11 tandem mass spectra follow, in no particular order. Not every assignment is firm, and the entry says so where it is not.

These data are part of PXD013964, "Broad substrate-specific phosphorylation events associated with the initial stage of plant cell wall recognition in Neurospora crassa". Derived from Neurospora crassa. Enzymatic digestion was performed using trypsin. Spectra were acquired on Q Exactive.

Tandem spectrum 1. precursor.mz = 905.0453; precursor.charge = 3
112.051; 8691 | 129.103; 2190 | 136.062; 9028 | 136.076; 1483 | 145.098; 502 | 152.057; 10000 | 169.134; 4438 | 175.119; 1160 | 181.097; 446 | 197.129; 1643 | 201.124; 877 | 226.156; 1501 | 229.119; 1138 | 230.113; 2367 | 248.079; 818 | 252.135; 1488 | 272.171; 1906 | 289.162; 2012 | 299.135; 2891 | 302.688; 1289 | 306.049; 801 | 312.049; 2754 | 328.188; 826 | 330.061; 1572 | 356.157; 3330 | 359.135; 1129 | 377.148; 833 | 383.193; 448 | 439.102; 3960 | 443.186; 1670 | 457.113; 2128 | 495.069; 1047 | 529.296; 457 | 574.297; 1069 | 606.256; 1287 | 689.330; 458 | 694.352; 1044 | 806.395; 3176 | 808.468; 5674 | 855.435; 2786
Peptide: unknown
Neutral mass: 2712.114 Da

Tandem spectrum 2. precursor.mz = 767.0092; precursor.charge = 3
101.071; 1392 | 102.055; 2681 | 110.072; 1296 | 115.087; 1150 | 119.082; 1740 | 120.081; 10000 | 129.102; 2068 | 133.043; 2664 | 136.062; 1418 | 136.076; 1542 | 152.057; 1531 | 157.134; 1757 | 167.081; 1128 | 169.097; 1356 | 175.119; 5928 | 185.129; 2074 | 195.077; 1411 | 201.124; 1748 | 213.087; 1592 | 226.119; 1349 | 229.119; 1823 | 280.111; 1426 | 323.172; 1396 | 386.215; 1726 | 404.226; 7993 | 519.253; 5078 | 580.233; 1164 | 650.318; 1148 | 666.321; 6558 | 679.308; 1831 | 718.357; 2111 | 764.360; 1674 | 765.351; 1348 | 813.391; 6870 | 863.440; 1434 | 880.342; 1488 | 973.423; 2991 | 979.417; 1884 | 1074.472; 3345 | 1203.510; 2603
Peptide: none found
Neutral mass: 2298.006 Da

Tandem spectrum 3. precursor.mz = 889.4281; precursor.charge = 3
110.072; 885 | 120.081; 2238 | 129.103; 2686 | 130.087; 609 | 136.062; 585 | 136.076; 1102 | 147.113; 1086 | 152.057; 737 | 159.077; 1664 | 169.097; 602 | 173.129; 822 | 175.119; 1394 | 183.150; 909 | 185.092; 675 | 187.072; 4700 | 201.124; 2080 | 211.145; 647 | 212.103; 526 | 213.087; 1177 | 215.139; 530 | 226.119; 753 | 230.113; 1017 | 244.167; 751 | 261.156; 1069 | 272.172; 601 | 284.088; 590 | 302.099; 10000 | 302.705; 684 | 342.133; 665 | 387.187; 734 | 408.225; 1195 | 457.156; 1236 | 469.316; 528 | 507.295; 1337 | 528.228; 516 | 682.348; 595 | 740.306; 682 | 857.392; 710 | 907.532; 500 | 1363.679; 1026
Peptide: not identified
Neutral mass: 2665.262 Da

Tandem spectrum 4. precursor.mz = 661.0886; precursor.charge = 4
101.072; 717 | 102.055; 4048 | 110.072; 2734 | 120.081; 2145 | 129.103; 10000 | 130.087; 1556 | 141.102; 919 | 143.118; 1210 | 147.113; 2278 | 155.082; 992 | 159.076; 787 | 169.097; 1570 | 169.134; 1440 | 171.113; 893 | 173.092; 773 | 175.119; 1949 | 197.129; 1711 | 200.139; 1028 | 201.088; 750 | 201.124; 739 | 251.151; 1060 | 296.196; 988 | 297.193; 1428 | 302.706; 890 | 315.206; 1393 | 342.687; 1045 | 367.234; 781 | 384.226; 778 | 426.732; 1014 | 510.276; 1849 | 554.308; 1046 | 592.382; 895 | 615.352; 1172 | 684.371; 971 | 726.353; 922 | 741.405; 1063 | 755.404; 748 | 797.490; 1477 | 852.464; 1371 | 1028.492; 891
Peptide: unknown
Neutral mass: 2640.325 Da

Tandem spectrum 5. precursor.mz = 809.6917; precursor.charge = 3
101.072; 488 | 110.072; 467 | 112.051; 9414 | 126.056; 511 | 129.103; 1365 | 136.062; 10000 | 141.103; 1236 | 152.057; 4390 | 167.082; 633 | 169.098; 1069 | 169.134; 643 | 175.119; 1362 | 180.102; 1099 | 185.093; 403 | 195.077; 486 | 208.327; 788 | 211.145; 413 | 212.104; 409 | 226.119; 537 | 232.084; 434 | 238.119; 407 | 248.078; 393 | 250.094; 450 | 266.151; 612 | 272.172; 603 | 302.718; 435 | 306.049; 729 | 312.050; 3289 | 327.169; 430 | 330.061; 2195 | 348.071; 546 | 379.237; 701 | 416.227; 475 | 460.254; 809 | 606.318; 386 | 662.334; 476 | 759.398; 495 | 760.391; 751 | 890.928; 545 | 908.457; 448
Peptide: no confident match
Neutral mass: 2426.053 Da

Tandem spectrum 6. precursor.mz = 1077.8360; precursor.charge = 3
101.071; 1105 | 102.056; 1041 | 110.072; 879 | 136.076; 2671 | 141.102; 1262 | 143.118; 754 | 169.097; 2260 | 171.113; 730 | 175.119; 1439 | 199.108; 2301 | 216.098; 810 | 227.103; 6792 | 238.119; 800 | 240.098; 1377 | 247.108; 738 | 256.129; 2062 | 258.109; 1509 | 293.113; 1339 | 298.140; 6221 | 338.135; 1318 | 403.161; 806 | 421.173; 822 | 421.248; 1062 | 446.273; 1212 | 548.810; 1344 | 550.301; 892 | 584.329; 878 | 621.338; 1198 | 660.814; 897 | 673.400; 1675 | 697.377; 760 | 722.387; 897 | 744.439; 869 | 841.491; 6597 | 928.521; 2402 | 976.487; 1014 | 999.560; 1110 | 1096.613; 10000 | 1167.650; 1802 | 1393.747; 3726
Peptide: GLELHATGGS(+79.97)ASQEQYEPEAPASPAGGISALR - tentative; else GLELHATGGSAS(+79.97)QEQYEPEAPASPAGGISALR - tentative
From protein: Actin binding protein (NCU10073, Q7S016)
Neutral mass: 3230.486 Da
Peaks accounted for, taking the likeliest candidate: 101.071 (Imm-Q) | 102.056 (Imm-E) | 110.072 (Imm-H) | 136.076 (Imm-Y) | 141.102 (AP-28 internal) | 143.118 (a2) | 169.097 (AP internal) | 171.113 (b2) | 175.119 (y1) | 199.108 (EP-28 internal) | 216.098 (SQ internal) | 227.103 (EP internal) | 238.119 (PAS-18 internal) | 240.098 (QE-18 internal) | 256.129 (PAS internal) | 258.109 (QE internal) | 293.113 (YE internal) | 298.140 (PEA internal) | 403.161 (EQY-18 internal) | 421.173 (EQY internal) | 421.248 (y9^2) | 446.273 (y4) | 548.810 (y12^2) | 550.301 (b5) | 584.329 (y13^2) | 621.338 (b6) | 660.814 (b14-98^2) | 673.400 (y7) | 697.377 (y15^2) | 722.387 (b7) | 744.439 (y8) | 841.491 (y9) | 928.521 (y10) | 976.487 (b11-98) | 999.560 (y11) | 1096.613 (y12) | 1167.650 (y13) | 1393.747 (y15)

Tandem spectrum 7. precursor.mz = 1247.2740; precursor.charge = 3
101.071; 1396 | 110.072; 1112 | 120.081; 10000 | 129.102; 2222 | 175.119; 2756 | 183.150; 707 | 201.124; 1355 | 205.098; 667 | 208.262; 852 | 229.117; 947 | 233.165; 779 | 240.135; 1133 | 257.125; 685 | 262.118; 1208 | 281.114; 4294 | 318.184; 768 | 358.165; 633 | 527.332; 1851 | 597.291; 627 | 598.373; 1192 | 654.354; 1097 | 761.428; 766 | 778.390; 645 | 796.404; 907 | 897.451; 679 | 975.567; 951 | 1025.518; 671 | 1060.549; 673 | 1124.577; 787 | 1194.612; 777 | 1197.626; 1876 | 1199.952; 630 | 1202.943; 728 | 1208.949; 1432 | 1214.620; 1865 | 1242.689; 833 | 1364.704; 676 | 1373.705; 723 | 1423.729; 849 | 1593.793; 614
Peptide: LSQQTTHTQQQIQAQGQSYSRPTS(+79.97)TLYAPIAAR - tentative; else LSQQTTHTQQQIQAQGQSYSRPT(+79.97)STLYAPIAAR - speculative; else LSQQTTHTQQQIQAQGQSYS(+79.97)RPTSTLYAPIAAR - speculative; else LSQQTTHTQQQIQAQGQS(+79.97)YSRPTSTLYAPIAAR - speculative
From protein: MAP kinase activator (NCU06593, Q7S9S2)
Neutral mass: 3738.800 Da
Peaks accounted for, taking the likeliest candidate: 101.071 (Imm-Q) | 110.072 (Imm-H) | 175.119 (y1) | 201.124 (b2) | 257.125 (AQG internal) | 527.332 (y5) | 598.373 (y6) | 761.428 (y7) | 778.390 (b7-18) | 796.404 (b7) | 897.451 (b8) | 975.567 (y9) | 1025.518 (b9) | 1060.549 (y20-98^2) | 1124.577 (y21-98^2) | 1214.620 (precursor-98^3) | 1242.689 (y12-98) | 1423.729 (y26-98^2) | 1593.793 (b14)

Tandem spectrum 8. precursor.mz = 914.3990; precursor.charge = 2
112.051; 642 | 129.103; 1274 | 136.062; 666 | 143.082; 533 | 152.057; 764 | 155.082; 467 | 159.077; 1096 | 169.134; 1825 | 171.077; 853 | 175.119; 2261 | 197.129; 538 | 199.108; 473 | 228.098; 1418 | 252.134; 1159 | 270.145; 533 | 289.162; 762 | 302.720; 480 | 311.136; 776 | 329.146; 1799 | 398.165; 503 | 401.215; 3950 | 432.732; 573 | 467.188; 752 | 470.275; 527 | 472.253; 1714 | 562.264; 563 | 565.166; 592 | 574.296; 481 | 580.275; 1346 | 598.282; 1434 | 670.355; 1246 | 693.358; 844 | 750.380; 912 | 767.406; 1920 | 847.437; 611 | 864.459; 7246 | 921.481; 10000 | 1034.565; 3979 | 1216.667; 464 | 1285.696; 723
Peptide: SAS(+79.97)TSS(+79.97)ILGPPPTAPER - tentative; else SASTS(+79.97)S(+79.97)ILGPPPTAPER - speculative; else SAST(+79.97)SS(+79.97)ILGPPPTAPER - speculative; else SAS(+79.97)TS(+79.97)SILGPPPTAPER - speculative
From protein: Ubiquitin carboxyl-terminal hydrolase (NCU08378, V5IQ34)
Neutral mass: 1826.783 Da
Peaks accounted for, taking the likeliest candidate: 155.082 (GP internal) | 159.077 (b2) | 175.119 (y1) | 199.108 (PT internal) | 228.098 (b3-98) | 252.134 (GPP internal) | 270.145 (PTA internal) | 329.146 (b4-98) | 401.215 (y3) | 432.732 (y8^2) | 472.253 (y4) | 670.355 (y6) | 750.380 (y7-17) | 767.406 (y7) | 847.437 (y8-17) | 864.459 (y8) | 921.481 (y9) | 1034.565 (y10) | 1216.667 (y12-98)

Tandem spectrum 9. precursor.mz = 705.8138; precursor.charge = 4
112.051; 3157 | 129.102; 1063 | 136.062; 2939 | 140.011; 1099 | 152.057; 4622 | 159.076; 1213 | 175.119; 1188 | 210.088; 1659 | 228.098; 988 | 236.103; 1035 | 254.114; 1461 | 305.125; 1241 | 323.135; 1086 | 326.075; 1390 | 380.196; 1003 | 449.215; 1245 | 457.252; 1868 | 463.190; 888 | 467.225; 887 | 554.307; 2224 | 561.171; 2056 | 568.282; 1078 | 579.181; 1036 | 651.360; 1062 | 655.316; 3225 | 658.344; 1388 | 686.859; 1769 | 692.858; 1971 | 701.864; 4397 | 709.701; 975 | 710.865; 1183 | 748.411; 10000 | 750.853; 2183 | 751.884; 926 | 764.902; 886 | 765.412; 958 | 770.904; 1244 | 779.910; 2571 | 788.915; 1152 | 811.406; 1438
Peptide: ASS(+79.97)PSSPPAGGSTGVSSARPSS(+79.97)PPPPGGAR - tentative; else ASS(+79.97)PSSPPAGGSTGVSSARPS(+79.97)SPPPPGGAR - speculative; else ASS(+79.97)PSSPPAGGSTGVSS(+79.97)ARPSSPPPPGGAR - speculative; else ASSPSS(+79.97)PPAGGSTGVSSARPSS(+79.97)PPPPGGAR - speculative
Neutral mass: 2819.226 Da
Peaks accounted for, taking the likeliest candidate: 159.076 (b2) | 175.119 (y1) | 228.098 (b3-98) | 326.075 (b3) | 380.196 (PPAGG internal) | 457.252 (y5) | 467.225 (PPAGGS internal) | 554.307 (y6) | 579.181 (b6-18) | 651.360 (y7) | 658.344 (y14-98^2) | 701.864 (y15-98^2) | 748.411 (y8) | 750.853 (y15^2) | 779.910 (y17-98^2)

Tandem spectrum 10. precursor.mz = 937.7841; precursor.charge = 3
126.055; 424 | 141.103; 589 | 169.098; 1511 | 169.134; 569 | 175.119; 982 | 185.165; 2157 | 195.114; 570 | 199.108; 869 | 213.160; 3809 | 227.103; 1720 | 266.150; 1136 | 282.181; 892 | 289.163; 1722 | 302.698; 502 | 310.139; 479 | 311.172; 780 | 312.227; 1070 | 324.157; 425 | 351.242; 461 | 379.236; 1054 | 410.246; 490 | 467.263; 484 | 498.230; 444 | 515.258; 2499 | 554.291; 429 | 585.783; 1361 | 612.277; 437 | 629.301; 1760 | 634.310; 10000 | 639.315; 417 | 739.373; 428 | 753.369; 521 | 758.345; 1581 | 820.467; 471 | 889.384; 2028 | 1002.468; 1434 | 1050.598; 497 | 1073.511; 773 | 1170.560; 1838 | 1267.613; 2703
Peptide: VLVANSGPVNVST(+79.97)PEPPALMENPENR - fair; else VLVANSGPVNVS(+79.97)TPEPPALMENPENR - speculative
From protein: Amidophosphoribosyltransferase (ad-7, F5HFP2)
Neutral mass: 2810.330 Da
Peaks accounted for, taking the likeliest candidate: 141.103 (PA-28 internal) | 169.098 (PA internal) | 175.119 (y1) | 185.165 (a2) | 195.114 (PP internal) | 199.108 (PE-28 internal) | 213.160 (b2) | 227.103 (PE internal) | 266.150 (PPA internal) | 282.181 (PAL internal) | 289.163 (y2) | 311.172 (PVN internal) | 312.227 (b3) | 324.157 (PEP internal) | 379.236 (PPAL internal) | 498.230 (y4-17) | 515.258 (y4) | 585.783 (y10^2) | 612.277 (y5-17) | 629.301 (y5) | 634.310 (y11^2) | 639.315 (PPALME internal) | 758.345 (y6) | 889.384 (y7) | 1002.468 (y8) | 1050.598 (b11) | 1073.511 (y9) | 1170.560 (y10) | 1267.613 (y11)

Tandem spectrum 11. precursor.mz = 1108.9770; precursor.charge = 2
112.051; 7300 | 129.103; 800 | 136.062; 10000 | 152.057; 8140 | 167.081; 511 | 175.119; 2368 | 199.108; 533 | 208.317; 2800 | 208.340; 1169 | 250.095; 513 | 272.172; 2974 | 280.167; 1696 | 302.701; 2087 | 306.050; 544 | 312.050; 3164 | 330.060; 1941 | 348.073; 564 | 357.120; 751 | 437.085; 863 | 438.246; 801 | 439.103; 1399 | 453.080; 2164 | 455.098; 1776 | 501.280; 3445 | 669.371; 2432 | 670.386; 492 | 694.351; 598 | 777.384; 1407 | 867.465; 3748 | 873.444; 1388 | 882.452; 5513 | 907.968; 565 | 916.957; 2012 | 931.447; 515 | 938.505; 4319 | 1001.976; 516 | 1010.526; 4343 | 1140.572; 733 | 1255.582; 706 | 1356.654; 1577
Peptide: TSS(+79.97)PLS(+79.97)KTDSDAPTPAPAASR - tentative; else T(+79.97)SSPLS(+79.97)KTDSDAPTPAPAASR - speculative; else TSS(+79.97)PLSKT(+79.97)DSDAPTPAPAASR - speculative; else TS(+79.97)SPLS(+79.97)KTDSDAPTPAPAASR - speculative
From protein: Arf GTPase-activating protein (NCU08811, Q7S8S4)
Neutral mass: 2215.939 Da
Peaks accounted for, taking the likeliest candidate: 175.119 (y1) | 501.280 (y5) | 669.371 (y7) | 777.384 (y16-98^2) | 867.465 (y9) | 882.452 (y18-98^2) | 931.447 (y18^2) | 938.505 (y10) | 1140.572 (y12) | 1255.582 (y13) | 1356.654 (y14)